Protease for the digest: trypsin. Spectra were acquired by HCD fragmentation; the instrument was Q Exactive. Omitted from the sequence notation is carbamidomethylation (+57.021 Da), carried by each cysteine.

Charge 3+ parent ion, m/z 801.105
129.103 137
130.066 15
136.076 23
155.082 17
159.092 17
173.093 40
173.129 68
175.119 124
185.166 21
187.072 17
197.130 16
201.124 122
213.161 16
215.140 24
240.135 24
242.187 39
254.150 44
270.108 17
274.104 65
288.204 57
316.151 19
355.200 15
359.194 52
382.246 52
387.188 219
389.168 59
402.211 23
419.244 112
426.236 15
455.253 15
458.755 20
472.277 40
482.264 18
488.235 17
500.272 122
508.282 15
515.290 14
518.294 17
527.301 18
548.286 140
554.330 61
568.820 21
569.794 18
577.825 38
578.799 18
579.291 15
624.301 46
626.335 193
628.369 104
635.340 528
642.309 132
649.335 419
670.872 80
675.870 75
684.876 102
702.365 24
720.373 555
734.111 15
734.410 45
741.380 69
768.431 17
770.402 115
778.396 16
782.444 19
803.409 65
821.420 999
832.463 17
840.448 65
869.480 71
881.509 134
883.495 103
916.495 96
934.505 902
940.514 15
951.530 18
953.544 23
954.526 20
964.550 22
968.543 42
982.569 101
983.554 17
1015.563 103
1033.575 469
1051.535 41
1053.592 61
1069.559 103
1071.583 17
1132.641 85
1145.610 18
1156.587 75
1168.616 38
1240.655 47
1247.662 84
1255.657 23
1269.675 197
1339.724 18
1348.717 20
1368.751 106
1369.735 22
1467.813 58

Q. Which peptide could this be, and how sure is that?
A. {"LSGEIKPGVTATDVVLTATEMLR": 0.99}

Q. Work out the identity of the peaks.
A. y7 = 821.42, y8 = 934.51, y6 = 720.37, b13^2+ = 635.34, y9 = 1033.58, y5 = 649.34, b4 = 387.19, b13 = 1269.68, b13-H2O^2+ = 626.34, y4 = 548.29, b9 = 881.51, y1 = 175.12, b5 = 500.27, b2 = 201.12, y3 = 419.24, b14 = 1368.75, b6 = 628.37, y9-H2O = 1015.56, b14^2+ = 684.88, b10 = 982.57, y8-H2O = 916.50, y10 = 1132.64, y11 = 1247.66, b14-H2O^2+ = 675.87, a2 = 173.13, y7-H2O = 803.41, internal SGE = 274.10, b11 = 1053.59, internal TATD = 389.17, b15 = 1467.81, y2 = 288.20, internal KPGV = 382.25, a4 = 359.19, b15^2+ = 734.41, internal PGV = 254.15, internal TA = 173.09, a5 = 472.28, internal IK = 242.19, b12^2+ = 577.83, b3-H2O = 240.14, internal LT = 215.14, y6-H2O = 702.37, b10-H2O = 964.55, b12-H2O^2+ = 568.82, internal VL-CO = 185.17, y12 = 1348.72, y8-H2O^2+ = 458.76, internal TDV = 316.15, b8 = 782.44, b11^2+ = 527.30, y18^2+ = 951.53, b5-H2O = 482.26, internal PG = 155.08, internal GE = 187.07, b11-H2O^2+ = 518.29, b17-H2O^2+ = 832.46, internal LT-H2O = 197.13, internal VL = 213.16, y9-H2O^2+ = 508.28, internal PGVT = 355.20, internal PGVTA = 426.24

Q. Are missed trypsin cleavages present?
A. No site was missed.